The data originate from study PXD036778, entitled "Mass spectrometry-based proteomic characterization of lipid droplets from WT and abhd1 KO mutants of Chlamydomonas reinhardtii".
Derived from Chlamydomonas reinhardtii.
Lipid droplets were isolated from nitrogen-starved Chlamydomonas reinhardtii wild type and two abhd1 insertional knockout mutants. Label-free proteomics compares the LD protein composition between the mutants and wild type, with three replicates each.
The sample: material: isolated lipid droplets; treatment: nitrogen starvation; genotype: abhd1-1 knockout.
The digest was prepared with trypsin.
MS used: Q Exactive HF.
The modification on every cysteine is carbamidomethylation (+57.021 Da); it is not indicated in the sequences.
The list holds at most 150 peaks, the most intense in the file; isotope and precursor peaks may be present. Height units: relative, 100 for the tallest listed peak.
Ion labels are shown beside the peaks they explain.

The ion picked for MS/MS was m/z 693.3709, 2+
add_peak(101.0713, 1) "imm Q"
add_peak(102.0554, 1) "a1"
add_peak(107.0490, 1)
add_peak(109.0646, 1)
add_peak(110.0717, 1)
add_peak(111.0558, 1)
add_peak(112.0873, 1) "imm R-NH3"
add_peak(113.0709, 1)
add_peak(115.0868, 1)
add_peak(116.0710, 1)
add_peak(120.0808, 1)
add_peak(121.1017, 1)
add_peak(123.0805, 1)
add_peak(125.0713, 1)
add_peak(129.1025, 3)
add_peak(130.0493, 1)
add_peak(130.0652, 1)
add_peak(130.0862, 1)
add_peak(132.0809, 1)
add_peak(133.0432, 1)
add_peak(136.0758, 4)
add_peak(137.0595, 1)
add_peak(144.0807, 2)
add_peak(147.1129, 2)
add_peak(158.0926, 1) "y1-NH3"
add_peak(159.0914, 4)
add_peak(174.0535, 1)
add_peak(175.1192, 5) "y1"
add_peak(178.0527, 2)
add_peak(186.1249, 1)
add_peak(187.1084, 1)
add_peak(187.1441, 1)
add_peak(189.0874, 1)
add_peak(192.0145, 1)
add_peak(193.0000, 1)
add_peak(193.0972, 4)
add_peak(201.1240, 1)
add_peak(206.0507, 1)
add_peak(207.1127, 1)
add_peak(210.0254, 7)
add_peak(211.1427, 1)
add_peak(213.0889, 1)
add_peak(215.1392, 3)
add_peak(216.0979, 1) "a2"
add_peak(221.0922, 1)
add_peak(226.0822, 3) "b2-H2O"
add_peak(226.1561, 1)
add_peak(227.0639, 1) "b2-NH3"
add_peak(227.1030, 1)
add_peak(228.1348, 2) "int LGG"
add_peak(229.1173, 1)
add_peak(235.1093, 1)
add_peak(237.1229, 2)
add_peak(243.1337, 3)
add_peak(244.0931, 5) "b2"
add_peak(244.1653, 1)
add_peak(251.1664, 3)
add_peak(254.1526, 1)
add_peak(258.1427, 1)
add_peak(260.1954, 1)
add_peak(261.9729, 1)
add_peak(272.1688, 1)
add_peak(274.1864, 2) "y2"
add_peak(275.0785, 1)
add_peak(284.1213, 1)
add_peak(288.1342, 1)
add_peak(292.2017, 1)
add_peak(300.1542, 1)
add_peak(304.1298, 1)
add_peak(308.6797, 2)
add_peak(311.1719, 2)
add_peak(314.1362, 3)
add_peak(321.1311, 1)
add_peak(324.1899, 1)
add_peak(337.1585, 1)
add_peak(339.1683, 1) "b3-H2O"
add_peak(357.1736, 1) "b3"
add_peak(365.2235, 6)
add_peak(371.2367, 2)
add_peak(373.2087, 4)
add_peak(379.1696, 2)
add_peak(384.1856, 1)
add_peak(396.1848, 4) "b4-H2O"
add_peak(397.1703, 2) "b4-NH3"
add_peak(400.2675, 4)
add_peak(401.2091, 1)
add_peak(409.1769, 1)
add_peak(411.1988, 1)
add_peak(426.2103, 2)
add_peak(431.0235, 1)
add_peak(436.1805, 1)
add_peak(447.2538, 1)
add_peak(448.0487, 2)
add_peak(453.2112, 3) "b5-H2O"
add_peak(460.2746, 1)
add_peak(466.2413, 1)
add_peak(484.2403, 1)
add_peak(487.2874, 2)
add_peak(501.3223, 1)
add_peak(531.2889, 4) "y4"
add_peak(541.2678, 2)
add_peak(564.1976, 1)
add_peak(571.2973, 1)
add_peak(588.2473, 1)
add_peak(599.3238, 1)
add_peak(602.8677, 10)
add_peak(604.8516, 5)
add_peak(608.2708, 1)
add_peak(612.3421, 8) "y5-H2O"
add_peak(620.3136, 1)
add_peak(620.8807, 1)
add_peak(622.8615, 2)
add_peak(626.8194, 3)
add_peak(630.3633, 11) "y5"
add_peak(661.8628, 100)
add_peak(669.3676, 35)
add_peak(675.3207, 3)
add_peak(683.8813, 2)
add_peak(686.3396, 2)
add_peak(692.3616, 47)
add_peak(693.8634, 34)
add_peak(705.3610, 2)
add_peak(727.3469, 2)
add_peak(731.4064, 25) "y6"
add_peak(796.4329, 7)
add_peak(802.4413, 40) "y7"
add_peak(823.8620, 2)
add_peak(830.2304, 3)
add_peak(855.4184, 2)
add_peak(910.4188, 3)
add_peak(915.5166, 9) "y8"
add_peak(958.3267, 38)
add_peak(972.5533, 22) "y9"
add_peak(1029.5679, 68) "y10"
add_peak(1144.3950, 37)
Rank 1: ENLGGLATVQEVR [99%]
Modified residues: none
Formula: C58H100N18O21
Calculated mass: 1384.7310 Da
Error: -2.7 ppm
Share of listed intensity explained: 32%
Cleavages seen: 10 of 12
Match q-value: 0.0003
Protein: Peptidase S49 domain-containing protein (CHLRE_06g267700v5, A0A2K3DN59)
Taxon: Chlamydomonas reinhardtii
Stretches of unproven order: E1-N2, Q10-E11